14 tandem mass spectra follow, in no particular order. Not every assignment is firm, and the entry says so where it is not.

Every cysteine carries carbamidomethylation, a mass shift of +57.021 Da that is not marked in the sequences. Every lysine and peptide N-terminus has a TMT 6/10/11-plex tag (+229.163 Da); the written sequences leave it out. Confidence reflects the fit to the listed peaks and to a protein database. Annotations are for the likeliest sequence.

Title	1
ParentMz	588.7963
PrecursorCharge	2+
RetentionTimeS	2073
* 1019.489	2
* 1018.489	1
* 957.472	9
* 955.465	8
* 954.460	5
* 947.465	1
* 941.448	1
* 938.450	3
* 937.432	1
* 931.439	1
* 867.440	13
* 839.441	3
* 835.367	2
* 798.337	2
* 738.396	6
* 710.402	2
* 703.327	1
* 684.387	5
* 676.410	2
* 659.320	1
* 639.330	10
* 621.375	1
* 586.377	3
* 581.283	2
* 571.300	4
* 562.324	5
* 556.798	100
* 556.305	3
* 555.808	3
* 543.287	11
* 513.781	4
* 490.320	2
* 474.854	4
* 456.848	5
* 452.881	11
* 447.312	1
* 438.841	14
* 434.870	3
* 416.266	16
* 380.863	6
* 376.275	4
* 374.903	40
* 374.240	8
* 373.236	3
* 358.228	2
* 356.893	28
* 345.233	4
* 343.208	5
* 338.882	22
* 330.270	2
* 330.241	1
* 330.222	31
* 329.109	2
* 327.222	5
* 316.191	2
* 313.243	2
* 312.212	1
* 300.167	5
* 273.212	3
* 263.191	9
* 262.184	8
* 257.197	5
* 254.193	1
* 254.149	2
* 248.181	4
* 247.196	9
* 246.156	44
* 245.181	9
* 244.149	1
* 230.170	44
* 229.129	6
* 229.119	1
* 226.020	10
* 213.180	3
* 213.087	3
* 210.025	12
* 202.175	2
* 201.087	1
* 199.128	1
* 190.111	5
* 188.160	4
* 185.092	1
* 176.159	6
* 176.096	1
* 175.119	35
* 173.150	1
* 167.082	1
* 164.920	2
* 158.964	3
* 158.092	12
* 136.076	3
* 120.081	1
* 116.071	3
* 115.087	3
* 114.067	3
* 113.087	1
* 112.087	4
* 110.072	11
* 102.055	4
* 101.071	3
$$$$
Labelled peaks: no assignments
Likeliest peptide: no peptide assigned
Observed mass: 1175.578 Da

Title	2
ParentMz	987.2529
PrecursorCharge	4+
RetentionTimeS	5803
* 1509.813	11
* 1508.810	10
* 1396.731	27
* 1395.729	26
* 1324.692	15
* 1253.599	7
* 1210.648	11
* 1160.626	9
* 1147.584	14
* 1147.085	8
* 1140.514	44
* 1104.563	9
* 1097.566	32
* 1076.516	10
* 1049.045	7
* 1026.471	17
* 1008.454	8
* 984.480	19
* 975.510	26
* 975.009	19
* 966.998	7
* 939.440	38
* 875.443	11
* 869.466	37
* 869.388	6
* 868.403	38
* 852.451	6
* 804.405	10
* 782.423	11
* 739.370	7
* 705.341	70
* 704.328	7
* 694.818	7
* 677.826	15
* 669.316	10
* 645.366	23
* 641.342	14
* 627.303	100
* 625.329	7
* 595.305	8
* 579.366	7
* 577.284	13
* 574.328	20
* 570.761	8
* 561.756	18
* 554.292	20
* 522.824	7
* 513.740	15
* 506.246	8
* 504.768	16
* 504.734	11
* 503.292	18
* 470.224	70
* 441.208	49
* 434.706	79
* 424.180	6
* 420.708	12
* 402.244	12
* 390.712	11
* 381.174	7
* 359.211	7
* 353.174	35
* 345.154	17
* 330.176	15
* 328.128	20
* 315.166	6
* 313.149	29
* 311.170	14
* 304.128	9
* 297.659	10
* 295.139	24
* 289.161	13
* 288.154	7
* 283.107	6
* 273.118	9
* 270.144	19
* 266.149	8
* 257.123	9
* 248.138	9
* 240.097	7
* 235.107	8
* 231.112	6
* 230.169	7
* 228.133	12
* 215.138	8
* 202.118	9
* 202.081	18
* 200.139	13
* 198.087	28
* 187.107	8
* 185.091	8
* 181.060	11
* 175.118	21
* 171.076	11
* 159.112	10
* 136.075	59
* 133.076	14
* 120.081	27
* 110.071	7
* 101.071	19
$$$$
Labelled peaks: no assignments
Likeliest peptide: no peptide assigned
Observed mass: 3944.982 Da

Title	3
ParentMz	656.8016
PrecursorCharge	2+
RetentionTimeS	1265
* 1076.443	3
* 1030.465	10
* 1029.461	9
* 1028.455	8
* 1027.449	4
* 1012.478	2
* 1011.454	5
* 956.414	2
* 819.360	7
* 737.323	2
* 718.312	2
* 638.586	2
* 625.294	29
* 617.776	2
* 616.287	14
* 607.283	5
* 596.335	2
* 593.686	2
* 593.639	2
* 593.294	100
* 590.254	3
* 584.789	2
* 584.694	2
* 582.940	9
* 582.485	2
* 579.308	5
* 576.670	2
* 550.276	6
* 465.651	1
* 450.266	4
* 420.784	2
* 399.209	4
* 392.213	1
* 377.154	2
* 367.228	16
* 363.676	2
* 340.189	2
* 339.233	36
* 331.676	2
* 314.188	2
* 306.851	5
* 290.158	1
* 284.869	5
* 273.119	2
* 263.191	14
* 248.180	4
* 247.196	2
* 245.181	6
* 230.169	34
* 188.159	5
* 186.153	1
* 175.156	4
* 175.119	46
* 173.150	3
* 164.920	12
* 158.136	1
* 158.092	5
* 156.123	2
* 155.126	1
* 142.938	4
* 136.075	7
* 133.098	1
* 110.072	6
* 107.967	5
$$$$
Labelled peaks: no assignments
Likeliest peptide: no reliable match
Observed mass: 1311.589 Da

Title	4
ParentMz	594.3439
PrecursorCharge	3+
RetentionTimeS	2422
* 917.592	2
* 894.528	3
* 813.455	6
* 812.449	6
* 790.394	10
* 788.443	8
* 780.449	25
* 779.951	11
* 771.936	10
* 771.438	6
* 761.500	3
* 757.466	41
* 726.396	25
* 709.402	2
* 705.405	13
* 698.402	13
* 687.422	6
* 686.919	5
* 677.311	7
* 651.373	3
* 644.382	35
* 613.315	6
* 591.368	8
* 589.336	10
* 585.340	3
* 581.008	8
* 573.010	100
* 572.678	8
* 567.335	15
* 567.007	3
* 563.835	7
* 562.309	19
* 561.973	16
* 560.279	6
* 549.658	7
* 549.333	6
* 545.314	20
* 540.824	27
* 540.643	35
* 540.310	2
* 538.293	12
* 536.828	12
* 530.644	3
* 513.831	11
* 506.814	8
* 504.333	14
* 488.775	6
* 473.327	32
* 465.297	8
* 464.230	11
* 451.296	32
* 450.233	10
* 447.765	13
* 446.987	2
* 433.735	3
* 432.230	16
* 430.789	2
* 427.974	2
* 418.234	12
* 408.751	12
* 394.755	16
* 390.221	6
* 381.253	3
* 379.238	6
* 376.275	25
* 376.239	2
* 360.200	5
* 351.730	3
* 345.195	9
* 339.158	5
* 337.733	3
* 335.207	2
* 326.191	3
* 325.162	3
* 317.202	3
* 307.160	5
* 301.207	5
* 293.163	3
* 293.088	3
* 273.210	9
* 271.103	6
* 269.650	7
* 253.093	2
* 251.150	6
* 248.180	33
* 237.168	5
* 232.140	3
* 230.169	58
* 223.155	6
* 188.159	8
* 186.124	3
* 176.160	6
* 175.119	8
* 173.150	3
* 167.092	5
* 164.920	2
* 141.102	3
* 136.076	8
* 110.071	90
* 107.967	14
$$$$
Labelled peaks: 230.169 is intact tag; 317.202 is a1; 345.195 is b1; 351.730 is b2++; 376.275 is y1; 408.751 is b3++; 465.297 is b4++; 504.333 is y3; 573.010 is prec-CH4SO+++; 591.368 is y4; 705.405 is y5; 788.443 is y6-CH4SO
Likeliest peptide: DKNLM[+15.9949]NSGAK (probable)
Taxon: Mus musculus
Observed mass: 1780.010 Da

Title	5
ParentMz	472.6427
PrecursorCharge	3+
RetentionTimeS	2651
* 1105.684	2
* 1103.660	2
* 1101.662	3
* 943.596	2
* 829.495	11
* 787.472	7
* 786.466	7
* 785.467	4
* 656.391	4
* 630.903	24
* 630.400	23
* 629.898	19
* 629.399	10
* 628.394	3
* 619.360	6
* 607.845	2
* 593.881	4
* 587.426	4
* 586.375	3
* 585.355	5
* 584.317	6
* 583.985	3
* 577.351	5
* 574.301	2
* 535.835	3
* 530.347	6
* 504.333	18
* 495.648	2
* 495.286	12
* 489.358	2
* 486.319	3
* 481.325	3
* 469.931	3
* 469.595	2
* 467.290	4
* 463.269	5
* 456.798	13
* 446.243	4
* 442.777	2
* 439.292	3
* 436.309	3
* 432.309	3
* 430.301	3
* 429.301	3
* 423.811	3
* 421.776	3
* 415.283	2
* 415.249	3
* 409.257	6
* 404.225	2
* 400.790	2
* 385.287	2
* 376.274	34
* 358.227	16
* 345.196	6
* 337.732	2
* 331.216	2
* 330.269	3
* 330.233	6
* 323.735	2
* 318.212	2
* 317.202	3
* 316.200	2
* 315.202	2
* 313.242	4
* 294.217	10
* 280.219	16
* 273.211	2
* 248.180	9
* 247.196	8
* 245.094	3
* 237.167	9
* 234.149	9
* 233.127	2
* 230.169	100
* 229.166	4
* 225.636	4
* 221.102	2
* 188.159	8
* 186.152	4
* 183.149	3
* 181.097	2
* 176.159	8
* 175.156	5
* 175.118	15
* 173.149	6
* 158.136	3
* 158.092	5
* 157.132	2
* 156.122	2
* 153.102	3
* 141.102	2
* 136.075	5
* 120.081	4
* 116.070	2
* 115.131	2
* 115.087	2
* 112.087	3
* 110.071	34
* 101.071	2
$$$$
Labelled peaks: no assignments
Likeliest peptide: no peptide assigned
Observed mass: 1414.906 Da

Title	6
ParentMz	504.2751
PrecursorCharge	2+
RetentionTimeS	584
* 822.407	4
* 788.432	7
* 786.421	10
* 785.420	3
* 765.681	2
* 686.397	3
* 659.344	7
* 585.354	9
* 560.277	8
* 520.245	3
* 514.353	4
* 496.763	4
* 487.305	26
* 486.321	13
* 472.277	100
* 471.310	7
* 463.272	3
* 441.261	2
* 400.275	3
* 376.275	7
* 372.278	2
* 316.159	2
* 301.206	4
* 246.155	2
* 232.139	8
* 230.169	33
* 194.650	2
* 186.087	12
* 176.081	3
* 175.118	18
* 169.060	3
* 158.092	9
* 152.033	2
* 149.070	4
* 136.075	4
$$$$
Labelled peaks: 158.092 is y1-NH3; 175.118 is y1; 230.169 is intact tag; 301.206 is b1; 372.278 is a2; 400.275 is b2; 471.310 is b3; 472.277 is prec-CH4SO++; 585.354 is b4; 686.397 is b5
Likeliest peptide: AVANTM[+15.9949]R (probable)
Taxon: Mus musculus
Observed mass: 1006.536 Da

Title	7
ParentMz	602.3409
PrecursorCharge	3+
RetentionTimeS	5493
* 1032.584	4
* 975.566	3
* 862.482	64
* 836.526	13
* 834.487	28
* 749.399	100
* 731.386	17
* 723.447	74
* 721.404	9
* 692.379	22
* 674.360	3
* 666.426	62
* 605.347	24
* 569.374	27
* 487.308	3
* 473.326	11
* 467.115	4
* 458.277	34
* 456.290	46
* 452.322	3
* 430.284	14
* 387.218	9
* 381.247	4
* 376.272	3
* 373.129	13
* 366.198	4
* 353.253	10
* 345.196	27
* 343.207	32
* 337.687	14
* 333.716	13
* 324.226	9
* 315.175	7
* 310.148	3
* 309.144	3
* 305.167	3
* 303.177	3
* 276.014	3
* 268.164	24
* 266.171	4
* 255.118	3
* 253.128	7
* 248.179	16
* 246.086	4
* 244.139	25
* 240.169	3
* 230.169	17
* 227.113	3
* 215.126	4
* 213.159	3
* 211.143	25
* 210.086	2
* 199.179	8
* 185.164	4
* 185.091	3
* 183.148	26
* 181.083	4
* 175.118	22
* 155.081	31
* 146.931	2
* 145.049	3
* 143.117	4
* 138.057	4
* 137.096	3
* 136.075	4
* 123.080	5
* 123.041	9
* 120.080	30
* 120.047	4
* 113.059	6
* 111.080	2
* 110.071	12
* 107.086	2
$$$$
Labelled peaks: no assignments
Likeliest peptide: unknown
Observed mass: 1804.001 Da

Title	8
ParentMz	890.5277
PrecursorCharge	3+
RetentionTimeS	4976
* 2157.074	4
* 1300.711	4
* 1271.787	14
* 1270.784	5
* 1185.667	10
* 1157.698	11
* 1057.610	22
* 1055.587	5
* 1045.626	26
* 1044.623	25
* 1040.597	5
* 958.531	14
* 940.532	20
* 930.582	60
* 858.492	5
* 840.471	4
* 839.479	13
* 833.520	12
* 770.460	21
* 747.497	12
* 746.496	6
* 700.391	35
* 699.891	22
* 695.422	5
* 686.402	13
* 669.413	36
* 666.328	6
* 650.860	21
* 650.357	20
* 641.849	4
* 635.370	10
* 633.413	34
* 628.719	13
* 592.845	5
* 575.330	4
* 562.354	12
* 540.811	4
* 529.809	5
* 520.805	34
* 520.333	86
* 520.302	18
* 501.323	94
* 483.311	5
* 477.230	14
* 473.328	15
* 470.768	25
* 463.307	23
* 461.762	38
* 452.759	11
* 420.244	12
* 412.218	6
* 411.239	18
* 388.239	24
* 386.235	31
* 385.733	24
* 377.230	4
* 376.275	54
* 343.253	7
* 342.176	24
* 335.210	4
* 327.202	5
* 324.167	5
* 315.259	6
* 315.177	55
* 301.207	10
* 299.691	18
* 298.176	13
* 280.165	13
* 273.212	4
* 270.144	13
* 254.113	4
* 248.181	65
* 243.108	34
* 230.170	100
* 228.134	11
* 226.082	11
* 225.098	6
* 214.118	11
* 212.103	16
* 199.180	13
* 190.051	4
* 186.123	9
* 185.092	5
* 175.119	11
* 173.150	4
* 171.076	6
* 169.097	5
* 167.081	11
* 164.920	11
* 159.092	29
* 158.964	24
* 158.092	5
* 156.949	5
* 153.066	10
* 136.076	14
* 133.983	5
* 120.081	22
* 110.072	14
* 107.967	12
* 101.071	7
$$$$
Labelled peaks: no assignments
Likeliest peptide: no peptide assigned
Observed mass: 2668.561 Da

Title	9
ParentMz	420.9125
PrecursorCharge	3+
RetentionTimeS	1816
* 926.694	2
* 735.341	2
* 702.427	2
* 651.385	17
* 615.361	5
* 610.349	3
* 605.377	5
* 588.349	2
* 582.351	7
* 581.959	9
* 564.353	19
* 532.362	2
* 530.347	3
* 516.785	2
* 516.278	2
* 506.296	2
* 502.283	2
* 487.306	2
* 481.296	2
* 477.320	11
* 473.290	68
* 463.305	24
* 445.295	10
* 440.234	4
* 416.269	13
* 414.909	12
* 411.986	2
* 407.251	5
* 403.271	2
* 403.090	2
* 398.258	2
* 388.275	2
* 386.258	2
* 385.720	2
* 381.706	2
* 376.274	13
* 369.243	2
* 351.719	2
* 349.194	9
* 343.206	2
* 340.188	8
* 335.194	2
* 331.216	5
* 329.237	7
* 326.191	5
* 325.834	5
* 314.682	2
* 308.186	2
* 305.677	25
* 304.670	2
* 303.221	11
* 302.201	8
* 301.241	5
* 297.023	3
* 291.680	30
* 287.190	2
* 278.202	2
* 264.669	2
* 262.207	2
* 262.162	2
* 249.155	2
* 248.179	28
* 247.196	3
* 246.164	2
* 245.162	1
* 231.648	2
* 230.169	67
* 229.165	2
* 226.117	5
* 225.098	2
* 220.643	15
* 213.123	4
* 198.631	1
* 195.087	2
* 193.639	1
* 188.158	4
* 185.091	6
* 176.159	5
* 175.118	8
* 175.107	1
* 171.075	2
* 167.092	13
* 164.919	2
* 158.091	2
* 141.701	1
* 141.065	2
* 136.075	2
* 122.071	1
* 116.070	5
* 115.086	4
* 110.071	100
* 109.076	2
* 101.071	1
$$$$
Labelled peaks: 110.071 is immonium H; 167.092 is internal GH-CO; 195.087 is internal GH; 225.098 is internal HS; 230.169 is intact tag; 301.241 is a1; 305.677 is b4++; 329.237 is b1; 340.188 is b5-H2O++; 349.194 is b5++; 376.274 is y1; 385.720 is y5-H2O++; 388.275 is a2; 398.258 is b2-H2O; 414.909 is prec-H2O+++; 416.269 is b2; 445.295 is a3; 463.305 is y2; 473.290 is b3; 564.353 is y3; 582.351 is a4; 610.349 is b4; 651.385 is y4
Likeliest peptide: VSGHSTSK (probable)
Taxon: Mus musculus
Observed mass: 1259.716 Da

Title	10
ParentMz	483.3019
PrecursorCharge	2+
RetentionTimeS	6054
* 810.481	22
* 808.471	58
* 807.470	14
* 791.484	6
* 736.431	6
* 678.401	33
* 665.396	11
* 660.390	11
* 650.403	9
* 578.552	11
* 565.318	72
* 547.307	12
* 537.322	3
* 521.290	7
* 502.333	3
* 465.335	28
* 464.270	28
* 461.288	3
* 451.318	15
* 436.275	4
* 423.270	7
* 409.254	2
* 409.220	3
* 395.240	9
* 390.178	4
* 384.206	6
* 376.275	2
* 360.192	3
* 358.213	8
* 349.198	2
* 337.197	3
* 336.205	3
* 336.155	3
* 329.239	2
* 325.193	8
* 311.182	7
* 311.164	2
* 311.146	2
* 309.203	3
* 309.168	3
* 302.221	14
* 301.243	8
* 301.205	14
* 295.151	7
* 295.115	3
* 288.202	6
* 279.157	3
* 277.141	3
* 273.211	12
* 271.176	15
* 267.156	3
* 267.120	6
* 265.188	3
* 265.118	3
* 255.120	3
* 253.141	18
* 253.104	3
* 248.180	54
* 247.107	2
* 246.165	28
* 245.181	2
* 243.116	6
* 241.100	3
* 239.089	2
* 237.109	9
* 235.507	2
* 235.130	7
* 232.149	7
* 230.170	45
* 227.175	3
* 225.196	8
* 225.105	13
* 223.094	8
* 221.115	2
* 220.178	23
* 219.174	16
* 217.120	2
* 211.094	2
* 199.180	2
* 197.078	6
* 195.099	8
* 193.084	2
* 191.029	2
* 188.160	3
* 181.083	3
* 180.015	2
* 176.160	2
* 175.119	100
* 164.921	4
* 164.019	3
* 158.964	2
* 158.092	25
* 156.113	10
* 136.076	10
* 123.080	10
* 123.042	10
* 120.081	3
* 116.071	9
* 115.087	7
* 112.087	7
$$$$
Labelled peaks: no assignments
Likeliest peptide: no confident match
Observed mass: 964.589 Da

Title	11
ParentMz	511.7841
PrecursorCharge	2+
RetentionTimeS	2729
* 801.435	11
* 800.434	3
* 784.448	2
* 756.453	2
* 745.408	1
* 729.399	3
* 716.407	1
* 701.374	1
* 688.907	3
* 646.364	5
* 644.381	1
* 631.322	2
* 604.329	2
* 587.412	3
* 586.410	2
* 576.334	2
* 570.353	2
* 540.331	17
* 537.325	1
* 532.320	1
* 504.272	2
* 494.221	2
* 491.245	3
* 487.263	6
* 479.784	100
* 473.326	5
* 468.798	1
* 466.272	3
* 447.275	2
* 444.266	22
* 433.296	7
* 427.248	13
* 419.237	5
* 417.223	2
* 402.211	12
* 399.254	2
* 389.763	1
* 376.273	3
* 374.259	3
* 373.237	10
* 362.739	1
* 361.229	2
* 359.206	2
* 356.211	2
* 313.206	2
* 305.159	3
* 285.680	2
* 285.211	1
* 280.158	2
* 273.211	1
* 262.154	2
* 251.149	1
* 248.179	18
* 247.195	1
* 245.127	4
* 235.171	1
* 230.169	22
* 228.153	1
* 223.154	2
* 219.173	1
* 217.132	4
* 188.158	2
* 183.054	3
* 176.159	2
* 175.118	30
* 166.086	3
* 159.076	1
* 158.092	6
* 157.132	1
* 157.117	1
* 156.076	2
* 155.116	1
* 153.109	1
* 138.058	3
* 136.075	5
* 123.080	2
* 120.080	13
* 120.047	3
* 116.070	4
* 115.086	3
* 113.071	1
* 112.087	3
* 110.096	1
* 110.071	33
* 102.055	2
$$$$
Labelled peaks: no assignments
Likeliest peptide: unassigned
Observed mass: 1021.554 Da

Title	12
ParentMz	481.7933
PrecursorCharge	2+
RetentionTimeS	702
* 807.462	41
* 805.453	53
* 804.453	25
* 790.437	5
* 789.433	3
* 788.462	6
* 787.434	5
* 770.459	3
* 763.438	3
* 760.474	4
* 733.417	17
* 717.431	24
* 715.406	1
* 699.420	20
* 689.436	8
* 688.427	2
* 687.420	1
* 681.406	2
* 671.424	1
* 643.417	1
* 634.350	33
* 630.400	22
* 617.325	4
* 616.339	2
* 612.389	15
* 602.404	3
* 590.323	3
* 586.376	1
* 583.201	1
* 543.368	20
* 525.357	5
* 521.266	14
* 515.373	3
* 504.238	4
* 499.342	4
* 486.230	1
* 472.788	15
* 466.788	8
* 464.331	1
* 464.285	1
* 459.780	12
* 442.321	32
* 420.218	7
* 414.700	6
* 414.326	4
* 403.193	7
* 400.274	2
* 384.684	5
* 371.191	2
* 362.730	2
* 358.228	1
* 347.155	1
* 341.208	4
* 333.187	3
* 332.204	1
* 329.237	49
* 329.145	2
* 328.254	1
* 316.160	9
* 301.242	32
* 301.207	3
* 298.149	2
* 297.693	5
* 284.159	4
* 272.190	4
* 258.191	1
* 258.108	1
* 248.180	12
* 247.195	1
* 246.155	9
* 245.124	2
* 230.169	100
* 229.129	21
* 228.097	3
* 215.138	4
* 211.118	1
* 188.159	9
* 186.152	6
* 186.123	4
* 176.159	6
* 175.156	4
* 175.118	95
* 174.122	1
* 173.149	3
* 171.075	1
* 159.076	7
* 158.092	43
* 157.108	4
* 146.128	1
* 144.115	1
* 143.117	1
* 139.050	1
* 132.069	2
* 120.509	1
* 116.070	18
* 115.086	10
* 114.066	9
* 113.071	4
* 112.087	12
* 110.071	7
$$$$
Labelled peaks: no assignments
Likeliest peptide: unidentified
Observed mass: 961.572 Da

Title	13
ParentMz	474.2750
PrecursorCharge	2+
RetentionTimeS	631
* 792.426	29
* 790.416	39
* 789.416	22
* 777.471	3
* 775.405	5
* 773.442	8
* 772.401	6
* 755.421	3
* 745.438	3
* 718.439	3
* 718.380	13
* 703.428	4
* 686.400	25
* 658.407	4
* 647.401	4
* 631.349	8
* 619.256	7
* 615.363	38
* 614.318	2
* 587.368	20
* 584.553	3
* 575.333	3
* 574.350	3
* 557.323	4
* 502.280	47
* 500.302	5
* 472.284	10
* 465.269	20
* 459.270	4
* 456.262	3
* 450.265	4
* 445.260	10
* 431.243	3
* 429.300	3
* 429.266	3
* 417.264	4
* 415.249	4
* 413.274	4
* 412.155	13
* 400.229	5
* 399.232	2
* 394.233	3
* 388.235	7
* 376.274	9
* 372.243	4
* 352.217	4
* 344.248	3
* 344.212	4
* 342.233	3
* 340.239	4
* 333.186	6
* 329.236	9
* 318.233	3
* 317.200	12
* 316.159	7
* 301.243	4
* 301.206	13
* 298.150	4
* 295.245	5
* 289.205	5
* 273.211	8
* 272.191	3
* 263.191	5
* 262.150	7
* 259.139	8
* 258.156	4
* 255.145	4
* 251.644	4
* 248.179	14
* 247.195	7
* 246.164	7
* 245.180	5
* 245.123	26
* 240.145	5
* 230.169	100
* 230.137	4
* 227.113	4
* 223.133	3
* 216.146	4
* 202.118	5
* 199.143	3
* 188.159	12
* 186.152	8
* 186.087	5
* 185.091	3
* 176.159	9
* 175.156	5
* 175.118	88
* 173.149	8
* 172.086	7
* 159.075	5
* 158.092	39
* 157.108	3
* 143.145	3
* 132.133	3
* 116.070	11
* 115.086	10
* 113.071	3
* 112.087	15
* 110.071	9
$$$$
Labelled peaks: 112.087 is immonium R-NH3; 157.108 is y1-H2O; 158.092 is y1-NH3; 175.118 is y1; 230.169 is intact tag; 245.123 is y2-NH3; 262.150 is y2; 289.205 is a1; 316.159 is y3-NH3; 317.200 is b1; 333.186 is y3; 417.264 is a2; 445.260 is b2; 465.269 is prec-H2O++; 502.280 is b3; 587.368 is a4; 614.318 is y6-NH3; 615.363 is b4; 631.349 is y6; 658.407 is a5; 686.400 is b5; 755.421 is b6-H2O
Likeliest peptide: SQGLASR (likely)
Observed mass: 946.535 Da

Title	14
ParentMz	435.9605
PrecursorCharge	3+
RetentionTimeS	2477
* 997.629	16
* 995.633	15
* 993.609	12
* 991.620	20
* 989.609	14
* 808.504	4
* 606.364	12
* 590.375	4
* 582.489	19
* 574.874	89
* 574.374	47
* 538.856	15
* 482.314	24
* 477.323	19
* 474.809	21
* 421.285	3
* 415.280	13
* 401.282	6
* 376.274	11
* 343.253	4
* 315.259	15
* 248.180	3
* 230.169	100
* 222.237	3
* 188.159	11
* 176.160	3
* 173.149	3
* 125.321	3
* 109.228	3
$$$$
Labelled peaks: no assignments
Likeliest peptide: unassigned
Observed mass: 1304.860 Da

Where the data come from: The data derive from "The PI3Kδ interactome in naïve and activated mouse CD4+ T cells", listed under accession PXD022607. The sample material stems from Mus musculus. Sample conditions: material: CD4+ T cell blasts; extract: streptavidin affinity purification; mixed: p110δ-AviTag vs control pull-down, unstimulated vs TCR-stimulated. The digest was prepared with trypsin. Instrument used: Q Exactive Plus. Fragmentation used: HCD.